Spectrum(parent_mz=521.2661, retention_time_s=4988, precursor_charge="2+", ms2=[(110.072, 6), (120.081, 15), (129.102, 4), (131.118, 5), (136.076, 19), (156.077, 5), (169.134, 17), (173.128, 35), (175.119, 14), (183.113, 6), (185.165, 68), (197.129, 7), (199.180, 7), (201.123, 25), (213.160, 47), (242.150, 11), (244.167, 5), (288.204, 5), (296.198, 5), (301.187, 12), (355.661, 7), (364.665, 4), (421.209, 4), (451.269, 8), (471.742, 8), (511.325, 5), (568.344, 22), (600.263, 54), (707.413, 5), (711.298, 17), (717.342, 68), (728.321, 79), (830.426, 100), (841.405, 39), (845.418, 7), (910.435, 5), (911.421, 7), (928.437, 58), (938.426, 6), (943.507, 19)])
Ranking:
1. LSIQC[+45.9877]YLR 99%
Molecular formula: C45H76N12O12S2 | Calculated mass: 1040.5147 Da | Mass error: +2.8 ppm | Protein match: Hydroxymethylglutaryl-CoA synthase, mitochondrial (Hmgcs2, P22791) | Residues the ladder does not order: none
Fragment assignments:
* 136.076 = Y immonium
* 173.128 = a(2)
* 175.119 = y(1)
* 183.113 = b(2)-H2O
* 201.123 = b(2)
* 242.150 = int IQ
* 288.204 = y(2)
* 296.198 = b(3)-H2O
* 364.665 = y(5)++
* 421.209 = y(6)++
* 451.269 = y(3)
* 600.263 = y(4)
* 711.298 = y(5)-NH3
* 728.321 = y(5)
* 841.405 = y(6)
* 910.435 = y(7)-H2O
* 928.437 = y(7)

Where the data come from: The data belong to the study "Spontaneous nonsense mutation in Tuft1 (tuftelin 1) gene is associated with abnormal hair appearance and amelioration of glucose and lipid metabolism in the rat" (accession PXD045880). Species: Rattus norvegicus. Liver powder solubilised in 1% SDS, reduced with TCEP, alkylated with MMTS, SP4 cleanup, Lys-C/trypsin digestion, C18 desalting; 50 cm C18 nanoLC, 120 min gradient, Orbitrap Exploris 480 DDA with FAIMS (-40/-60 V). Sample details: strain: BXH6 recombinant inbred; material: liver; genotype: Tuft1 nonsense mutant. Proteins were proteolysed with trypsin. MS2 spectra: HCD, acquired on Orbitrap Exploris 480.